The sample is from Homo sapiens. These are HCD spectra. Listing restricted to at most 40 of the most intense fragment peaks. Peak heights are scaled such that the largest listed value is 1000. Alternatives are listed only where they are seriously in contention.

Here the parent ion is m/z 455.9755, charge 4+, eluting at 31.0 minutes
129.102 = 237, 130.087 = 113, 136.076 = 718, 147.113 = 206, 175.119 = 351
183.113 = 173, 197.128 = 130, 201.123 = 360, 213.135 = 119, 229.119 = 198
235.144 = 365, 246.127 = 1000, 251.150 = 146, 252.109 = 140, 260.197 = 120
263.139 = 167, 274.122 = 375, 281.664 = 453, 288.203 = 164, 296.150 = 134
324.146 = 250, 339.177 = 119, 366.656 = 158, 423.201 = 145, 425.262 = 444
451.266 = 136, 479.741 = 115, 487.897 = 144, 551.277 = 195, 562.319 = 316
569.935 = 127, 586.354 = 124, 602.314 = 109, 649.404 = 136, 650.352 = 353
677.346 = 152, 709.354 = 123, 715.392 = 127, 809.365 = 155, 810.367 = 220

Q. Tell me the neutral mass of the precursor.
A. 1819.873 Da, i.e. (m/z − 1.00728) × 4.

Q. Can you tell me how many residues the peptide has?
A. Residues: 15.

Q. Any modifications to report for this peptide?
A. Yes. Mods: deamidation on N11.

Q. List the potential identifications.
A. {"IDLHNHDLGEN[Deamidated]HHLR": "very strong, 99%"}

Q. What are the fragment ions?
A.
m/z 175.119: y1
m/z 201.123: a2
m/z 213.135: y3++
m/z 229.119: b2
m/z 281.664: y4++
m/z 288.203: y2
m/z 339.177: y5++
m/z 423.201: b7++
m/z 425.262: y3
m/z 479.741: b8++
m/z 562.319: y4
m/z 569.935: y14+++
m/z 677.346: y5

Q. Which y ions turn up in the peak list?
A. y1, y2, y3, y4, y5 and y14.

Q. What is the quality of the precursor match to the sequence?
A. Calculation gives m/z 455.9751, hence an error of +0.8 ppm.

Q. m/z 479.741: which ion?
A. The signal at m/z 479.741 corresponds to b8++, namely the first 8 residues (IDLHNHDL), charge 2+.